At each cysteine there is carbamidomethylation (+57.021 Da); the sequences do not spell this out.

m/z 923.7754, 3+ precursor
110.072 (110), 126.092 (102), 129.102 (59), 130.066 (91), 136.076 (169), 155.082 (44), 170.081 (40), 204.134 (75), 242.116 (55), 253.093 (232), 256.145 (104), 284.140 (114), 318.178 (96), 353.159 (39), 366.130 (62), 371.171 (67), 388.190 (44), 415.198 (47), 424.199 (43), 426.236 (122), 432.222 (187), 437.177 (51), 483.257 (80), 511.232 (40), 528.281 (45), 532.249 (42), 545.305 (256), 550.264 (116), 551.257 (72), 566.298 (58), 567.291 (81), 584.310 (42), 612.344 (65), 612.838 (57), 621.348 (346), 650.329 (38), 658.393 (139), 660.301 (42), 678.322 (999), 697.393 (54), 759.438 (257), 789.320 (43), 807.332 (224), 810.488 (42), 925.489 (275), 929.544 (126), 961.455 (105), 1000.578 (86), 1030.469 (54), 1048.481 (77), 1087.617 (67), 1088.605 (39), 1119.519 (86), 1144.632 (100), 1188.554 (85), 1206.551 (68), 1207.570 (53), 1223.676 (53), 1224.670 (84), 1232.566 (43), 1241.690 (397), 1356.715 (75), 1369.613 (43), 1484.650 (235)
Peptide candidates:
  HDPSLQPWSASYDPGSAK[+86.0004]TILNNGK	99%
Molecular formula: C121H181N33O42
Theoretical neutral mass: 2768.3042 Da
Mass error: +0.1 ppm
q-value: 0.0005
From protein: Carbonic anhydrase 3 (Ca3, P16015)
Position in protein: 40-64
Precursor neutral mass: 2768.304 Da
Order not shown by the fragments: H1-D2, P3-S4, P14-G15, S16-K18, G24-K25
Fragment annotation:
110.072 110 immonium H
126.092 102 ?
129.102 59 y1-H2O
130.066 91 ?
136.076 169 immonium Y
155.082 44 internal-PG
170.081 40 ?
204.134 75 y2
242.116 55 internal-PGS
253.093 232 b2
256.145 104 internal-PW-CO
284.140 114 internal-PW
318.178 96 y3
353.159 39 internal-PWS-H2O
366.130 62 internal-SYD
371.171 67 internal-PWS
388.190 44 b7 2+
415.198 47 y4-NH3
424.199 43 ?
426.236 122 internal-PSLQ
432.222 187 y4
437.177 51 b4
483.257 80 ?
511.232 40 ?
528.281 45 y5-NH3
532.249 42 b5-H2O
545.305 256 y5
550.264 116 b5
551.257 72 b10-H2O 2+
566.298 58 y10 2+
567.291 81 ?
584.310 42 ?
612.344 65 ?
612.838 57 ?
621.348 346 ?
650.329 38 a6
658.393 139 y6
660.301 42 b6-H2O
678.322 999 b6
697.393 54 ?
759.438 257 y7
789.320 43 ?
807.332 224 ?
810.488 42 ?
925.489 275 ?
929.544 126 ?
961.455 105 b8
1000.578 86 ?
1030.469 54 b9-H2O
1048.481 77 b9
1087.617 67 ?
1088.605 39 ?
1119.519 86 b10
1144.632 100 ?
1188.554 85 b11-H2O
1206.551 68 b11
1207.570 53 ?
1223.676 53 ?
1224.670 84 ?
1232.566 43 ?
1241.690 397 ?
1356.715 75 ?
1369.613 43 b12
1484.650 235 b13

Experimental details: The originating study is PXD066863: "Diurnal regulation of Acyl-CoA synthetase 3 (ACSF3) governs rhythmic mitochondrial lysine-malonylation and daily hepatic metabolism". Species of origin: Mus musculus. Sample details: material: liver; genotype: Acsf3 knockdown (sh-Acsf3); time: 21 hour; extract: anti-malonyl-lysine antibody enrichment; spike-in: heavy SILAC liver reference mix. Proteolytic enzyme: trypsin. The instrument was Orbitrap Exploris 480, and the fragmentation method was HCD.